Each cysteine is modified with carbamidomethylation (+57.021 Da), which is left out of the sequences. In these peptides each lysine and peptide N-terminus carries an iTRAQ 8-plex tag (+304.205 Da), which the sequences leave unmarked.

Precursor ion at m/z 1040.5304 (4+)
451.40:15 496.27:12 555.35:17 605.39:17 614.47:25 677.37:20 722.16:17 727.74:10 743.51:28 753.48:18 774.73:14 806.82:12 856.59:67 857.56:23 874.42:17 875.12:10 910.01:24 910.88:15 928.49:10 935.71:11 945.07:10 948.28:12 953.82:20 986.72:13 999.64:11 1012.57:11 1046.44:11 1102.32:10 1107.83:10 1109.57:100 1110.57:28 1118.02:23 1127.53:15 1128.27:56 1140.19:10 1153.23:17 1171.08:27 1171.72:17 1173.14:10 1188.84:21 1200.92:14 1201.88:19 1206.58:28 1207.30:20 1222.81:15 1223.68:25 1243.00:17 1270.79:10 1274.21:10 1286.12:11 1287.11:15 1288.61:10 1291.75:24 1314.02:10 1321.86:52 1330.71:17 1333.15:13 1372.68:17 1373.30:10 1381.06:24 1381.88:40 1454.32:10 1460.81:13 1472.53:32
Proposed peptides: unidentified

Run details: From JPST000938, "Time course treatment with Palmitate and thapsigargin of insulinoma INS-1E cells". Taxonomy: Rattus rattus. The sample: material: INS-1E insulinoma cells; strain: INS-1E. The peptides result from digestion with trypsin. Spectra were acquired by CID fragmentation; the instrument was LTQ Orbitrap Velos. The fragment scans are low resolution (about ±0.5 m/z).